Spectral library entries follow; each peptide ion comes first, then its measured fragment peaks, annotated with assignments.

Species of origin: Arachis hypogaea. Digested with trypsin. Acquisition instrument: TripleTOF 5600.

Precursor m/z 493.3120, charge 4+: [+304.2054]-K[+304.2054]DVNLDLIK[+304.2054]
110.0711, 11.5
129.0994, 7.3
130.0629, 16.3
136.0739, 23.9
138.0362, 13.4
141.0971, 22.4
143.0991, 22.5
145.1024, 30.3
147.1073, 14.3
153.1071, 22.1
159.0906, 30.2
161.1061, 7.0
163.1101, 8.6
187.1274, 7.4
188.1490, 7.4
201.1188, 8.6
201.1819, 97.0
203.1813, 22.1
205.1877, 9.0
215.1216, 10.6
219.1910, 46.3
221.1906, 11.0
223.2021, 8.7
228.1342, 6.9
229.1182, 7.9
271.1746, 7.3
304.2184, 9.4
305.2106, 27.5 cleaved tag
322.2382, 9.0
323.2165, 9.5
362.2326, 22.5
369.2649, 7.4 b1^2
388.2792, 6.9
418.2967, 11.8
420.2370, 14.6
426.2693, 8.6
426.7686, 61.1 b2^2
451.3106, 100.0 y1
451.3290, 22.4
475.3129, 12.2
487.2993, 11.5
519.3386, 7.4
548.3252, 13.1
564.4044, 30.2 y2
590.3361, 19.7
602.3189, 9.4
646.8891, 7.0
677.4976, 6.1 y3
701.4016, 6.9
710.4427, 6.1
737.4930, 10.2
761.4775, 6.5
852.5871, 6.6
853.5363, 12.3
951.6251, 6.2 b3
989.5339, 8.5
989.5581, 6.6
1065.6376, 35.6 b4
1065.6833, 13.1
1177.6992, 10.2
1178.7568, 7.3 b5
1275.7281, 6.2 b6-H2O
1293.7483, 78.5 b6
1406.8347, 7.7 b7
Probability: 0.99

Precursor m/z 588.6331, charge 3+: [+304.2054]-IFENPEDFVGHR
106.0633, 19.7
110.0708, 35.1 Imm-H
136.0758, 67.7
138.0363, 100.0
140.0522, 54.0
141.0912, 23.2
143.1004, 39.5
145.1043, 39.3
147.1080, 40.3
158.0918, 25.7 y1-NH3
159.1021, 19.6
163.1110, 33.6
175.1167, 67.7 y1
201.1805, 85.6
203.1825, 37.7
215.1131, 24.0
217.1326, 41.3
219.1915, 52.4
221.1935, 27.4
232.1383, 22.3
245.1282, 41.9
259.0903, 18.8
304.2237, 21.3
305.2053, 40.2
305.2085, 68.8 cleaved tag
305.2214, 18.0
345.2281, 32.8
369.2001, 17.9 y3
374.2281, 15.0
376.2460, 21.4
379.6845, 18.8
390.2926, 19.7
408.2536, 27.5
418.2948, 93.4 b1
420.2341, 32.6
436.2475, 43.6
444.2041, 42.0
451.3069, 33.4
451.3276, 40.2
468.2645, 21.4 y4
468.2827, 17.2
492.3012, 27.2
505.2749, 52.3
506.2611, 15.3
537.3714, 17.0 a2
538.2402, 23.9
565.3550, 23.1 b2
566.3414, 17.9
590.3735, 23.9
615.3300, 23.9 y5
619.3115, 18.0
620.3173, 24.1
674.3944, 39.0
727.3595, 17.8
730.3595, 20.5 y6
745.4235, 16.3
745.4552, 52.3
808.4516, 29.2 b4
841.3972, 17.9 y7-H2O
860.4033, 16.2
876.4893, 28.4
888.3782, 16.2
956.4656, 16.2 y8
1018.4342, 20.1
Probability: 0.99

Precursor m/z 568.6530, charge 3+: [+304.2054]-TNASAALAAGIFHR
110.0713, 92.7 Imm-H
136.0764, 57.9
138.0379, 48.7
141.0947, 28.7
143.0997, 28.9
145.0973, 25.3
145.1092, 23.4
159.1049, 41.5
175.1205, 28.9 y1
191.1081, 23.3
201.1807, 100.0
203.1845, 23.4
219.1947, 86.8
221.1950, 30.6
259.0959, 23.4
285.1391, 21.9
295.1507, 21.5 y2-NH3
305.2097, 38.0
305.2135, 39.7 cleaved tag
322.2304, 16.1
323.2152, 30.7
330.6837, 19.9
362.2318, 88.4
376.2491, 20.1
406.2603, 19.5 b1
418.2952, 21.6
419.2569, 39.7
433.2539, 17.8
434.2683, 22.4
442.2560, 17.3
447.3165, 17.9
451.3005, 18.1
451.3192, 83.3
459.2571, 28.7 y3
468.2726, 18.1
475.3209, 81.3
476.2668, 20.8
508.3346, 36.1
518.3382, 21.5
520.2958, 34.1 b2
546.3530, 32.6
547.3408, 28.8
565.3533, 26.7
591.3462, 39.6 b3
597.3358, 16.5
623.3901, 18.0
629.3608, 31.1 y5
645.4213, 21.6
646.4001, 16.1
659.4423, 25.1
660.3684, 32.4 b4-H2O
678.3546, 23.4
700.3693, 20.3
700.3974, 30.7 y6
728.4310, 16.1
728.4742, 32.8
731.4111, 28.8 b5-H2O
745.4225, 17.4
746.4688, 23.3
749.4023, 45.1 b5
749.4404, 16.2
771.4405, 50.6 y7
820.4262, 57.6
884.5086, 30.7 y8
Probability: 0.99